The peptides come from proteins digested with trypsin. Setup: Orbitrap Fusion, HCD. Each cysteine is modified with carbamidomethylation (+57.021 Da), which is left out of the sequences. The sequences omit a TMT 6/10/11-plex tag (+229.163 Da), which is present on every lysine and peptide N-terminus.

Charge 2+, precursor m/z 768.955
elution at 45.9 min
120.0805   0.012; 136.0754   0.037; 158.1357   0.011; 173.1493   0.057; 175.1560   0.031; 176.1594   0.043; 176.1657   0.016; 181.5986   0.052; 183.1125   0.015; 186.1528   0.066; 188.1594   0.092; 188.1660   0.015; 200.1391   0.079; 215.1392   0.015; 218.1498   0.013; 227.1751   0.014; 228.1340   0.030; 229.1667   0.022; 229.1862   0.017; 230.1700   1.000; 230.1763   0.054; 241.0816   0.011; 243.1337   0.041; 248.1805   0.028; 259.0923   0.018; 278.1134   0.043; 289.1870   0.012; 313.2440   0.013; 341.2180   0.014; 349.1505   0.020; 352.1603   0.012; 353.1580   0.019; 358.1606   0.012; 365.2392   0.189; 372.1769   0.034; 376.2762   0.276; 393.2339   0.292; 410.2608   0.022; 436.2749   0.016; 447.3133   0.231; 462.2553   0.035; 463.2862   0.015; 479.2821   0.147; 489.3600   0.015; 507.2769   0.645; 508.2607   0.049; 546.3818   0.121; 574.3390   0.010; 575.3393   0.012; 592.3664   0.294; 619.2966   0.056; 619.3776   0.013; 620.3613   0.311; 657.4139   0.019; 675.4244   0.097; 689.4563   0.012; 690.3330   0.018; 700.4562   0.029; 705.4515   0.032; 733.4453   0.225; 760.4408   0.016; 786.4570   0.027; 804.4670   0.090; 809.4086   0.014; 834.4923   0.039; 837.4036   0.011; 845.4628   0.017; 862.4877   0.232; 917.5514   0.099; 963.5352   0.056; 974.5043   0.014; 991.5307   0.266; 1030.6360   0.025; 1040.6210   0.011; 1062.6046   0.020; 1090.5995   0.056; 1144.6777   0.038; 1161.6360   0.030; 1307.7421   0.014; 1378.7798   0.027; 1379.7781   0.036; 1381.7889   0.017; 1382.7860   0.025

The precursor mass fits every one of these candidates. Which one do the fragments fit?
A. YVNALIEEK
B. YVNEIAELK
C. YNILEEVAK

It is C, YNILEEVAK.

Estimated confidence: very high, 99%
Annotated peaks:
| m/z | ion |
|---|---|
| 136.0754 | Imm-Y |
| 200.1391 | internal NI-CO |
| 215.1392 | internal LE-CO |
| 227.1751 | internal IL |
| 228.1340 | internal NI |
| 230.1700 | intact tag |
| 241.0816 | internal EE-H2O |
| 243.1337 | internal LE |
| 259.0923 | internal EE |
| 341.2180 | internal NIL |
| 358.1606 | internal EEV |
| 365.2392 | a1 |
| 372.1769 | internal LEE |
| 376.2762 | y1 |
| 393.2339 | b1 |
| 447.3133 | y2 |
| 479.2821 | a2 |
| 507.2769 | b2 |
| 546.3818 | y3 |
| 592.3664 | a3 |
| 620.3613 | b3 |
| 657.4139 | y4-H2O |
| 675.4244 | y4 |
| 705.4515 | a4 |
| 733.4453 | b4 |
| 760.4408 | parent-NH3(2+) |
| 786.4570 | y5-H2O |
| 804.4670 | y5 |
| 834.4923 | a5 |
| 845.4628 | b5-NH3 |
| 862.4877 | b5 |
| 917.5514 | y6 |
| 963.5352 | a6 |
| 974.5043 | b6-NH3 |
| 991.5307 | b6 |
| 1030.6360 | y7 |
| 1062.6046 | a7 |
| 1090.5995 | b7 |
| 1144.6777 | y8 |
| 1161.6360 | b8 |